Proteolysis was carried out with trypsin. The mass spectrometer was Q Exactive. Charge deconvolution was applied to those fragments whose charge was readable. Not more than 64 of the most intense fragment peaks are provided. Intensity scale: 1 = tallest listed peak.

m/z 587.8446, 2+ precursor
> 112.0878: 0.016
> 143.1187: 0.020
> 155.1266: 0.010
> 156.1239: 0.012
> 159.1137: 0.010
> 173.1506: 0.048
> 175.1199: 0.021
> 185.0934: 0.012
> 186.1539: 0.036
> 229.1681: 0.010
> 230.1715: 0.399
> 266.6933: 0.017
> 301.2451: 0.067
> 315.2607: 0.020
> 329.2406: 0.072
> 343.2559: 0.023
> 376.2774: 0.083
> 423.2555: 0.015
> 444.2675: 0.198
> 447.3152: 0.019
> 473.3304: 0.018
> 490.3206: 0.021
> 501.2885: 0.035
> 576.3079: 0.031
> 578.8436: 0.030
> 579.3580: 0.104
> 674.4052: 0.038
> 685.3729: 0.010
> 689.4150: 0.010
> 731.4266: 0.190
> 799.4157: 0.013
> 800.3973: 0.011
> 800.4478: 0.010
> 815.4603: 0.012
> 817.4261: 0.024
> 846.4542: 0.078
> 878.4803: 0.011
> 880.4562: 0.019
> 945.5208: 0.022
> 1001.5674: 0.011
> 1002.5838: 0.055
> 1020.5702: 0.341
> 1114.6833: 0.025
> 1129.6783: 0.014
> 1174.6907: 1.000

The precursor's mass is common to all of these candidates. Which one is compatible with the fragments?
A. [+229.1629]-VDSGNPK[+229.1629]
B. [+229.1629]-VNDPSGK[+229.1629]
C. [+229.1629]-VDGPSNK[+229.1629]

It's C: [+229.1629]-VDGPSNK[+229.1629].

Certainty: high
Peak assignments: whole tag 230.1715 | a1 301.2451 | b1 329.2406 | y1 376.2774 | b2 444.2675 | y2 490.3206 | b3 501.2885 | precursor-18^2+ 578.8436 | y4 674.4052 | b5 685.3729 | y5 731.4266 | b6 799.4157 | y6 846.4542 | precursor 1174.6907